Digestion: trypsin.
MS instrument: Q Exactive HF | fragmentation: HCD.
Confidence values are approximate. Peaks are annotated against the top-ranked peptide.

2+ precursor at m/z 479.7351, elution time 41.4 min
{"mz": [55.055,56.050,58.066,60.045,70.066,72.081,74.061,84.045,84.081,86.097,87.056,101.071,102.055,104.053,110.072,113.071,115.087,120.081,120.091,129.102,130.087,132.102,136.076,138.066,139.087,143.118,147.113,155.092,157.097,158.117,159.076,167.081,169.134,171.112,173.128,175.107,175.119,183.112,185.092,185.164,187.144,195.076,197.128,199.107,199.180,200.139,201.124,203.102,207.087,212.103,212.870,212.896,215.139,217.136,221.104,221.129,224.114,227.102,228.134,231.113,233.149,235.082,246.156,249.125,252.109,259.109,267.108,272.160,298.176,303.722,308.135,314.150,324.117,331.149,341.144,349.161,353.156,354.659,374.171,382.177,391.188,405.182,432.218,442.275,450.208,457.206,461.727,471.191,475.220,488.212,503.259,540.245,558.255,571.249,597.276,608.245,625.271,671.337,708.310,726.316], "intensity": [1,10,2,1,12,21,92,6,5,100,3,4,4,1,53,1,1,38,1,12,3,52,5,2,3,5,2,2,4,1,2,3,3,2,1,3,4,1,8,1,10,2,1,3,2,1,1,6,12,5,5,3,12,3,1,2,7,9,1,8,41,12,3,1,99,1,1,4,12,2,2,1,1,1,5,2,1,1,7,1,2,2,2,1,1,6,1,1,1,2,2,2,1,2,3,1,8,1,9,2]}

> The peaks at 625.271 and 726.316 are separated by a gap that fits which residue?
gap=101.045; residue=threonine (T); residue mass=101.048

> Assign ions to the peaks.
y1 (132.102), y2 (233.149), b2 (252.109), b3 (349.161), b5 (625.271), b6 (726.316), y2-H2O (215.139), b2-NH3 (235.082), b3-H2O (331.149), b5-NH3 (608.245), b6-H2O (708.310), b6-H2O++ (354.659), b7-H2O++ (405.182), a2 (224.114), a5 (597.276), internal TT-CO (175.107), internal TT-H2O (185.092), internal PE-CO (199.107), internal TT (203.102), internal NP (212.103), internal FT-CO (221.129), internal PE (227.102), internal FT-H2O (231.113), internal FT (249.125), internal NPE (341.144), internal PEF (374.171), internal PEFT (475.220), internal NPEF (488.212), imm(P) (70.066), imm(T) (74.061), imm(E-H2O) (84.045), imm(L/I) (86.097), imm(N) (87.056), imm(E) (102.055), imm(H) (110.072), imm(F) (120.081)

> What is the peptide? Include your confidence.
HNPEFTTL
Match confidence: 0.90

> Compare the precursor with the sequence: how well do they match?
Referenced to the computed m/z of 479.7351, the error is +0.1 ppm.

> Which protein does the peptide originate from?
Lysine--tRNA ligase (lysS, A0ABN9YSJ0), residues 263 to 270.